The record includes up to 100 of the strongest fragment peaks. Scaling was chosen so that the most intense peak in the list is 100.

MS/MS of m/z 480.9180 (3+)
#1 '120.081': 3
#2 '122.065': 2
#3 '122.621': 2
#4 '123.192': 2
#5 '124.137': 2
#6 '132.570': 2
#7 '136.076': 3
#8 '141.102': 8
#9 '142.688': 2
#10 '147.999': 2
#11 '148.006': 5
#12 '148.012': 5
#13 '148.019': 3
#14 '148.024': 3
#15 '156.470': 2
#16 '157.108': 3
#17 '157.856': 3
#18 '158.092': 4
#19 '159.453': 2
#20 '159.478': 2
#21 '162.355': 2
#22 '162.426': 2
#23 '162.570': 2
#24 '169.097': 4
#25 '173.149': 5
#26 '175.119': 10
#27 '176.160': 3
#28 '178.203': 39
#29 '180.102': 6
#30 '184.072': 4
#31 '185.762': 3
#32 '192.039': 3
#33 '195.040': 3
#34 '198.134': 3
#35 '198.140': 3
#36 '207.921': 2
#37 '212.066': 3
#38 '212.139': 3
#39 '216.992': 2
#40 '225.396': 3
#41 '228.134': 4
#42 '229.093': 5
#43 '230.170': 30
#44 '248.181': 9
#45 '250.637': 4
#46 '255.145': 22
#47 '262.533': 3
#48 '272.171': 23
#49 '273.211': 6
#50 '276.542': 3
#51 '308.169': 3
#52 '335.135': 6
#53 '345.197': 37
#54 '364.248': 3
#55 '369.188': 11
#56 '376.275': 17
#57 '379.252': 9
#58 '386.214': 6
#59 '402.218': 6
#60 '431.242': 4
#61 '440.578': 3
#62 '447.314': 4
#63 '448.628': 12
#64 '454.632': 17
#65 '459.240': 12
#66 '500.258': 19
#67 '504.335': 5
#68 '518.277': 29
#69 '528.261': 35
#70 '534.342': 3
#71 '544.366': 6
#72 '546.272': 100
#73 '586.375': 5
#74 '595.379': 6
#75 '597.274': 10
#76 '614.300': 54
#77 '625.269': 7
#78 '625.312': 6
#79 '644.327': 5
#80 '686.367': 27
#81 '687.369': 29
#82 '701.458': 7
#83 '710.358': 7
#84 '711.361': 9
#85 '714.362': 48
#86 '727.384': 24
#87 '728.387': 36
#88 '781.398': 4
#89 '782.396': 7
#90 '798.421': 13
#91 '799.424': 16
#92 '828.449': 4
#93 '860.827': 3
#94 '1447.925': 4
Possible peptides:
1. [TMT6plex]-N[Deamidated]GGSPALNNNPR: 0.99
Modifications: a TMT 6/10/11-plex tag on the N-terminus and deamidation on N1
Chemical formula: C56[13C]4H98N19[15N]O21
Precursor error: +0.1 ppm
Matched intensity: 59%
Cleavages seen: 11 of 11
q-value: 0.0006
Protein: Phospholipid phosphatase 3 (Plpp3, Q99JY8)
Residues: 16-27
Order not fixed by the main ion series: none
Interpreted peaks: 141.102 internal PA-CO; 157.108 y1-H2O; 158.092 y1-NH3; 169.097 internal PA; 175.119 y1; 228.134 internal LN; 229.093 internal NN; 230.170 tag ion; 255.145 y2-NH3; 272.171 y2; 345.197 b1; 369.188 y3-NH3; 386.214 y3; 402.218 b2; 431.242 a3; 459.240 b3; 500.258 y4; 518.277 a4; 528.261 b4-H2O; 546.272 b4; 597.274 y5-NH3; 614.300 y5; 625.312 b5-H2O; 686.367 a6; 710.358 y6-NH3; 714.362 b6; 727.384 y6; 781.398 y7-NH3; 798.421 y7

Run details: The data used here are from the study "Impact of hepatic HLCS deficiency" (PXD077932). Sample species: Mus musculus. Sample details: run type: fraction series; material: liver; genotype: Hlcs floxed; time: 24 h fasted; tmt mix: eGFP-injected control and iCre-injected Hlcs liver knockout; fraction: 3. Protease: trypsin. The measurements used Orbitrap Fusion Lumos as the mass spectrometer and HCD for fragmentation.